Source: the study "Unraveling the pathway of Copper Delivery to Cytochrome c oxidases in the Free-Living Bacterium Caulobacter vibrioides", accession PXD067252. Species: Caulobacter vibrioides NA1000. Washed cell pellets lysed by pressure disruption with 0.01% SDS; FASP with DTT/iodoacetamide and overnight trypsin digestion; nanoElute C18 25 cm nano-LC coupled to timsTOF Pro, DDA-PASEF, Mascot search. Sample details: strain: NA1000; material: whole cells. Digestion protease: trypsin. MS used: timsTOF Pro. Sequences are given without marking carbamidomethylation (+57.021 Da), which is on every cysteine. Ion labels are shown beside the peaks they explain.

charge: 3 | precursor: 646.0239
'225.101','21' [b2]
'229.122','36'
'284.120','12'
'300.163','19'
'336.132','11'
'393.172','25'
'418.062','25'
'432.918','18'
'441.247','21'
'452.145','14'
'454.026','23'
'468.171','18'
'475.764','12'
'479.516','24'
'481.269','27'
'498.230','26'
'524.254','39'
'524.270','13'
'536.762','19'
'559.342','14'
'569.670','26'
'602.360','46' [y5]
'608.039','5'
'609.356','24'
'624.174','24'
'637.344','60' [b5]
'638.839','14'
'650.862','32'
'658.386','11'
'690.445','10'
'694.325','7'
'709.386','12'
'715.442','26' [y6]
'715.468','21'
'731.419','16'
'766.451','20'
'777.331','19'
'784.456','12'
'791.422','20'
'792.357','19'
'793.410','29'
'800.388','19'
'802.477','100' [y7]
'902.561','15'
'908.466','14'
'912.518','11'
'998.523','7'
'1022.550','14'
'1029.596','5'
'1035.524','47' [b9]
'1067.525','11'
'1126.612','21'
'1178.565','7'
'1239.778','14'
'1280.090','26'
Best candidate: SHWLIPTAEVSLTNIVR
Certainty: 90%
PTMs: none
Formula: C88H142N24O25
Theoretical neutral mass: 1935.0578 Da
Precursor mass error: -4.1 ppm
Share of listed intensity explained: 25%
Bond coverage: 6 of 16
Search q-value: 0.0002
Measured neutral mass: 1935.050 Da
Order not shown by the fragments: S1-H2, W3-I5, P6-E9, T13-R17